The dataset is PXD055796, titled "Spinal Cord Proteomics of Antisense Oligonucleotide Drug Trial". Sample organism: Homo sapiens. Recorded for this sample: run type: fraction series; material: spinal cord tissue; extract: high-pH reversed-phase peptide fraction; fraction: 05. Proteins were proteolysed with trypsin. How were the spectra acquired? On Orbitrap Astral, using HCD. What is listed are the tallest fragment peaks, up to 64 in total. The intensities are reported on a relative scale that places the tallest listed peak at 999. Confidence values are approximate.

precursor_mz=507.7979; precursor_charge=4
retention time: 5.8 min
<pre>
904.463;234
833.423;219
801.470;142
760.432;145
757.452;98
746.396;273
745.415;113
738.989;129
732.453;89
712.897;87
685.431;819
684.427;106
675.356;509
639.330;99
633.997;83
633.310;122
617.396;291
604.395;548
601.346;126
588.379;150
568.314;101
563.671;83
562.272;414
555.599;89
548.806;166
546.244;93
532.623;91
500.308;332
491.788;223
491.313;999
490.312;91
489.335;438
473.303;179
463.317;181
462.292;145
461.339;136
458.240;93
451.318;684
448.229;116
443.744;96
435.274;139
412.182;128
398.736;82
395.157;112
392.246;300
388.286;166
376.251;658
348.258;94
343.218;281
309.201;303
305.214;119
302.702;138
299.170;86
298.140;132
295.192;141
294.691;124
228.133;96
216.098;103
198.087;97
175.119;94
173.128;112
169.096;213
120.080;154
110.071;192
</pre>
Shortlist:
1. (tmtpro)-SVLQSINPAEPHK(tmtpro) 99%
Theoretical neutral mass: 2027.1661 Da
Mass error: -1.8 ppm
Explained intensity: 48%
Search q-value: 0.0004
Organism: Homo sapiens
Precursor neutral mass: 2027.162 Da
Residues whose order the peaks leave open: S5-I6, P8-E10
Ion assignments:
m/z 451.318: y1
m/z 588.379: y2
m/z 294.691: y2^2
m/z 685.431: y3
m/z 343.218: y3^2
m/z 491.788: y6^2
m/z 548.806: y7^2
m/z 712.897: y10^2
m/z 392.246: b1
m/z 491.313: b2
m/z 604.395: b3
m/z 732.453: b4
m/z 398.736: y4-H2O^2
m/z 760.432: y11-H2O^2
m/z 473.303: b2-H2O
m/z 801.470: b5-H2O
m/z 463.317: a2
m/z 169.096: int(PA)
m/z 198.087: int(QS-H2O)
m/z 216.098: int(QS)
m/z 228.133: int(IN)
m/z 298.140: int(PAE)
m/z 412.182: int(NPAE)
m/z 110.071: H immonium
m/z 305.214: cleaved tag